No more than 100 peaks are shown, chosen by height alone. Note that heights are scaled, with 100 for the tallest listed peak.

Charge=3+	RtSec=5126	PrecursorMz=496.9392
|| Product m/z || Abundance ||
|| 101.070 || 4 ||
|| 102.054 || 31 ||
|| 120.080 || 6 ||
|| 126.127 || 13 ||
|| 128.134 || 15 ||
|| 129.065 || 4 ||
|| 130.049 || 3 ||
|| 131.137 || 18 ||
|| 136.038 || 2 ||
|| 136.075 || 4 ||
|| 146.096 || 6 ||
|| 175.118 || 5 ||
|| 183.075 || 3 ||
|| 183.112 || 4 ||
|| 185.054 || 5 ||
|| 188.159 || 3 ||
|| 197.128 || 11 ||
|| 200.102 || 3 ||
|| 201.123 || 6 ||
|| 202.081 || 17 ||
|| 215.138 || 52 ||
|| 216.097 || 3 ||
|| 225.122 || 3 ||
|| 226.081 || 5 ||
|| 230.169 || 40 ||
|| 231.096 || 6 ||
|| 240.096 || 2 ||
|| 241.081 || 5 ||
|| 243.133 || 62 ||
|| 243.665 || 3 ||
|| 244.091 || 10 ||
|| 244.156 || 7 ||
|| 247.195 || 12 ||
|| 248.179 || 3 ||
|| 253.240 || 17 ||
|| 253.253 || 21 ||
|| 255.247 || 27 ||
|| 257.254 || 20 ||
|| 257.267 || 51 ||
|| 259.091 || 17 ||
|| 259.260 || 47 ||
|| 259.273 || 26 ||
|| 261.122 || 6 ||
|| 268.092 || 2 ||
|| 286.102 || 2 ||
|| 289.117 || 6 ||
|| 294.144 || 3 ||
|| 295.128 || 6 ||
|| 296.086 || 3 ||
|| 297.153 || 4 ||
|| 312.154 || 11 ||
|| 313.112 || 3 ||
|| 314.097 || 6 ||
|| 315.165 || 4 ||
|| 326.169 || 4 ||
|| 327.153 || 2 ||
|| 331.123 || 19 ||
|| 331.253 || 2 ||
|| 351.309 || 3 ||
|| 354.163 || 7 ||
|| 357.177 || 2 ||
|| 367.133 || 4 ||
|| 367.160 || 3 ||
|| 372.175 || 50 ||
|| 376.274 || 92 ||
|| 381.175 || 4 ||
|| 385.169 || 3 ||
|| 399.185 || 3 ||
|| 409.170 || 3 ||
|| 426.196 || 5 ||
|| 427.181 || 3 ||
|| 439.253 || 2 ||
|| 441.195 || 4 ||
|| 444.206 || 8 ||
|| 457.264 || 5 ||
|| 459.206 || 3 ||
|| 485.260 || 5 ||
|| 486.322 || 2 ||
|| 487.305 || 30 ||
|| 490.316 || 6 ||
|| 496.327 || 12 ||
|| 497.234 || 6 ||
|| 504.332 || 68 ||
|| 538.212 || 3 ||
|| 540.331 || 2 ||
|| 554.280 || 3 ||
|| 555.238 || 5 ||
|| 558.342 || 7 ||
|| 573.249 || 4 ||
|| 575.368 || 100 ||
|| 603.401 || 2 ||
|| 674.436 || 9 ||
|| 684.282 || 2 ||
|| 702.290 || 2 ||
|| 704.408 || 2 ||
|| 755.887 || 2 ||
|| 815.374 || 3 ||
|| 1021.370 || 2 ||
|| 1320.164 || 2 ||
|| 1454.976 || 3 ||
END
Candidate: LEEISNEVAQK(tmt) (secure)
Molecular formula: C61[13C]4H110N15[15N]O23
Monoisotopic mass: 1487.8034 Da
Mass error: -5.1 ppm
Explained intensity: 63%
Bond coverage: 7 of 10
Taxon: Mytilus galloprovincialis
Measured neutral mass: 1487.796 Da
Residues the ladder does not order: L1-E2, S5-E7
Peak identities:
mz,ion
101.070,imm(Q)
102.054,imm(E)
126.127,tag reporter
128.134,tag reporter
131.137,tag reporter
183.112,int(IS-H2O)
200.102,int(AQ)
201.123,int(IS)
202.081,int(SN)
215.138,a2
216.097,int(NE-CO)
225.122,b2-H2O
226.081,int(NE-H2O)
230.169,tag ion
231.096,int(EE-CO)
241.081,int(EE-H2O)
243.133,b2
244.091,int(NE)
244.156,y2-NH3++
259.091,int(EE)
297.153,int(ISN-H2O)
313.112,int(SNE-H2O)
315.165,int(ISN)
331.123,int(SNE)
354.163,b3-H2O
372.175,b3
376.274,y1
444.206,int(EISN)
457.264,a4
459.206,int(EEIS)
485.260,b4
486.322,y2-H2O
487.305,y2-NH3
504.332,y2
554.280,b5-H2O
558.342,y3-NH3
575.368,y3
674.436,y4
815.374,b7

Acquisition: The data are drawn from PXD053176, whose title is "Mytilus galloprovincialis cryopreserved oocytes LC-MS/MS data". The sample is from Mytilus galloprovincialis. Sample conditions: material: oocytes; multiplexed conditions: seawater control, DMSO 1.5 M, ethylene glycol 1.5 M, each cryoprotectant with flash freezing or monitored slow freezing; fraction: 1. Proteins were digested with trypsin. Measurements were performed with LTQ Orbitrap Elite as the instrument.